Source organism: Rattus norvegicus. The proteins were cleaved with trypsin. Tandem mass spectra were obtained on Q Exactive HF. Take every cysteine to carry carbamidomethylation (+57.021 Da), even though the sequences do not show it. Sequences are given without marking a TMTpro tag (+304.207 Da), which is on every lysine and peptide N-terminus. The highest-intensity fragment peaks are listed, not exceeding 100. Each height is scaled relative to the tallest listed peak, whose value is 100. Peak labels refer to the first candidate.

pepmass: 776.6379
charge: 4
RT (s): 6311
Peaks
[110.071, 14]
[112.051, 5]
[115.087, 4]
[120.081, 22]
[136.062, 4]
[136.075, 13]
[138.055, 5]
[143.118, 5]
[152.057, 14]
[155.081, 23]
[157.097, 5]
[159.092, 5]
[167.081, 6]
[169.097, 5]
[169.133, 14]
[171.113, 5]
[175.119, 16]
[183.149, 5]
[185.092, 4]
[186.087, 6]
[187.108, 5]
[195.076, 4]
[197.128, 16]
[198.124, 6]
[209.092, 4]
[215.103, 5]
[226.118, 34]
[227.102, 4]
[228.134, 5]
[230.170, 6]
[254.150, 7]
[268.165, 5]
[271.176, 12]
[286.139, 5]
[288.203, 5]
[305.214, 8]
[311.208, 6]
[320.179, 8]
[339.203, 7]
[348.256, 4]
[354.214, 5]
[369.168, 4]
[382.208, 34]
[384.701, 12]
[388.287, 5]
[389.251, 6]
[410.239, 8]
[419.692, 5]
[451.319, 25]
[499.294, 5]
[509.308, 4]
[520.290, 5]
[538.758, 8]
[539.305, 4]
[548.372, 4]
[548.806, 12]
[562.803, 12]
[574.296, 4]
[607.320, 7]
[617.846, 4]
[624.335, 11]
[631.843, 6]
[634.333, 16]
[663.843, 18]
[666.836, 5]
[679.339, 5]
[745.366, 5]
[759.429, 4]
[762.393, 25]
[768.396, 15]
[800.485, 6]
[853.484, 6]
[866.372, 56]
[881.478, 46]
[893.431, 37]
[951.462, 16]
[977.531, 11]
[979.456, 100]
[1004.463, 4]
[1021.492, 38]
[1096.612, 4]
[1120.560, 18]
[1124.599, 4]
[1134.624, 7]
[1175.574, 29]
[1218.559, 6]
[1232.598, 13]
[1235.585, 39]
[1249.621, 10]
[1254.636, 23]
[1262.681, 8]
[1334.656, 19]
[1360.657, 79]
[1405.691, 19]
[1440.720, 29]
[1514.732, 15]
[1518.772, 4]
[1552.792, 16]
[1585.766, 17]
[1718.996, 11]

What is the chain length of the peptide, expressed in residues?
The peptide is 26 residues long.

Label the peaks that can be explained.
ion	m/z
y1 +R	175.119
y2 +L	288.203
y3 +T	389.251
y4 +M	520.290
y5 +N	634.333
y6 +Q	762.393
y7 +M	893.431
y8 +Q	1021.492
y9 +V	1120.560
y10 +D	1235.585
y11 +V	1334.656
y12 +A	1405.691
y13 +L	1518.772
b2 +GH	499.294
b4^2 +S(+79.97)A	369.168
b5 +E	866.372
b6 +I	979.456
b7^2 +P	538.758
b8 +V	1175.574
b9 +G	1232.598
b10 +Q	1360.657
b12 +PG	1514.732
b13 +A	1585.766
y2-NH3	271.176
y6-NH3	745.366
y8-NH3	1004.463
y10-NH3	1218.559
b4-H3PO4^2	320.179
b5-H3PO4	768.396
b5-H3PO4^2	384.701
b6-H3PO4	881.478
b8-H3PO4^2	539.305
b9-H3PO4	1134.624
b10-H3PO4	1262.681
b10-H3PO4^2	631.843
a6	951.462
internal-AV-CO	143.118
internal-PG	155.081
internal-VG	157.097
internal-PV-CO	169.133
internal-AV	171.113
internal-GQ	186.087
internal-VD-CO	187.108
internal-PV	197.128
internal-QP-CO	198.124
internal-VD	215.103
internal-QP	226.118
internal-VQ	228.134
internal-PVG	254.150
internal-AVD	286.139
internal-PGAL	339.203
internal-PVGQ	382.208
internal-PGALA	410.239
internal-PGALAV	509.308
imm H	110.071
intact tag	305.214

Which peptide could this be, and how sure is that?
{"GHS(+79.97)AEIPVGQPGALAVDVQMQNMTLR": 0.99}

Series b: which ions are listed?
b2, b4, b5, b6, b7, b8, b9, b10, b12 and b13.